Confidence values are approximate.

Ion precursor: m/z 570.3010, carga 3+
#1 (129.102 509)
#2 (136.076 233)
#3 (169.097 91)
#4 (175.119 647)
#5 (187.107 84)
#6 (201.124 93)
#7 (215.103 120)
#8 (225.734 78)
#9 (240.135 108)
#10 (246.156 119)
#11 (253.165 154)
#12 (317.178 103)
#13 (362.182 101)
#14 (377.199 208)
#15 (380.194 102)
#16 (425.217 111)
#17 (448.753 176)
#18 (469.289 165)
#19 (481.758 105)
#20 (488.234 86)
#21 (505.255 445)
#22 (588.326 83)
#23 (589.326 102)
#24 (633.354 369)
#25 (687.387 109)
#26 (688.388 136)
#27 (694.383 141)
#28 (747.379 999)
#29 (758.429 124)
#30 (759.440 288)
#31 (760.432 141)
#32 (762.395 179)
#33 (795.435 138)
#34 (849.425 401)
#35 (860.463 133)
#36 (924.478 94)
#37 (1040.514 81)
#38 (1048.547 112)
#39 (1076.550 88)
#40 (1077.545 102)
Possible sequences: {"LRAQYDISEKQMAR": "99%"}
Modified residues: none | Calculated monoisotopic mass: 1707.8726 Da | Mass error: +5.0 ppm | Bond coverage: 10 of 13 | Protein: Small ribosomal subunit protein uS4 (rpsD, A0ABY6I291) | Location: 57-70 | Organism: Streptomyces peucetius | Neutral mass: 1707.881 Da | Order not fixed by the main ion series: L1-Q4
Annotated peaks: imm(Y) at 136.076, y1 at 175.119, int. IS at 201.124, y2 at 246.156, b2-NH3 at 253.165, y5^2 at 317.178, y3 at 377.199, y7^2 at 425.217, b4 at 469.289, y8^2 at 481.758, y4-NH3 at 488.234, y4 at 505.255, y5 at 633.354, b6 at 747.379, y6 at 762.395, y7 at 849.425, b7 at 860.463, y9 at 1077.545

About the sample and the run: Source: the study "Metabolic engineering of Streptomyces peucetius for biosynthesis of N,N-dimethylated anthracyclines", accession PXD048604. This one is from Streptomyces peucetius subsp. caesius. Biomass lysed in SDS buffer, chloroform-methanol precipitation, RapiGest, DTT/iodoacetamide, trypsin digestion, StageTip C18 desalting; nanoLC (HSS T3 C18) on Q Exactive HF, positive DDA, MaxQuant LFQ. Peptides were generated by digestion with trypsin. Mass spectrometer: Q Exactive HF. Fragmentation method: HCD.